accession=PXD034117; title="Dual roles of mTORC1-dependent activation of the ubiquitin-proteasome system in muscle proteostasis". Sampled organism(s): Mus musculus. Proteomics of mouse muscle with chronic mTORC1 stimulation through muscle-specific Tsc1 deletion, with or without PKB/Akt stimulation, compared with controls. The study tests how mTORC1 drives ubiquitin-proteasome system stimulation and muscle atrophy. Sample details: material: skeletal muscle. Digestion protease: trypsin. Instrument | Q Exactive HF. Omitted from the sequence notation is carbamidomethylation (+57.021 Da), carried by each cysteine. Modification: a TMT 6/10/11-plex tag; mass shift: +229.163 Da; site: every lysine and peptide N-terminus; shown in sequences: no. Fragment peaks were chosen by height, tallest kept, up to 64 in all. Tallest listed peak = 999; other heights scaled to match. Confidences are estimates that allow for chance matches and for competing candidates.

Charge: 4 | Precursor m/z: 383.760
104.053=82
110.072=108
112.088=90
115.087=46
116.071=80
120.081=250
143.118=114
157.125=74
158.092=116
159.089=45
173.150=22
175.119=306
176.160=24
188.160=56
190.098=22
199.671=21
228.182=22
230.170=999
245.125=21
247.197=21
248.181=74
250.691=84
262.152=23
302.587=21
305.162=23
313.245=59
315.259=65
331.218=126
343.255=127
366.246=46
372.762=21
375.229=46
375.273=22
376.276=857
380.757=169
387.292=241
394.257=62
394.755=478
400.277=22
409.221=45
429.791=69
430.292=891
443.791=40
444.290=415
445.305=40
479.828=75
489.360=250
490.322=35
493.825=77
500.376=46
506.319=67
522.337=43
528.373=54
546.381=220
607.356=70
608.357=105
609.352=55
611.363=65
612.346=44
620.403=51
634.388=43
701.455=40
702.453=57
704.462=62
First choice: SKGGVVGIK
Confidence in the match: 0.99
Monoisotopic mass: 1531.0066 Da
Share of listed intensity explained: 43%
Stretches of unproven order: S1-G3
Labelled peaks:
y1	376.276
y2	489.360
y3	546.381
y5++	372.762
b3++	366.246
b4++	394.755
b5++	444.290
b6++	493.825
b7++	522.337
y3-H2O	528.373
intact tag	230.170